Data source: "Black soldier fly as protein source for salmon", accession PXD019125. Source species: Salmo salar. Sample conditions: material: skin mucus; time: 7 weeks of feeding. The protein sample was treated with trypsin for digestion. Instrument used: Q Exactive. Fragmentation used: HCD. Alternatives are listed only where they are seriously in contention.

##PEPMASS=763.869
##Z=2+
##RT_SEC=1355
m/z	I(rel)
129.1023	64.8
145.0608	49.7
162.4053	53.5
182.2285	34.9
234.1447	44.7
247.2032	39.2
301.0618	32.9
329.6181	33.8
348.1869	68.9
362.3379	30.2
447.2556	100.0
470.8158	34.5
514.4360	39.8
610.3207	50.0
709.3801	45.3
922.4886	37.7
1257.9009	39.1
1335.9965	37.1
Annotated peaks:
* 234.1447 = y2
* 348.1869 = y3
* 447.2556 = y4
* 610.3207 = y5
* 709.3801 = y6
* 145.0608 = b2
* 129.1023 = y1-H2O
Ranked matches:
1. SGETTENVVYVNSK, 99%
Modifications: none
Calculated monoisotopic mass: 1525.7260 Da
Cleavages seen: 6 of 13
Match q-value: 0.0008
Measured neutral mass: 1525.723 Da
Order not fixed by the main ion series: S1-G2, E3-V8, S13-K14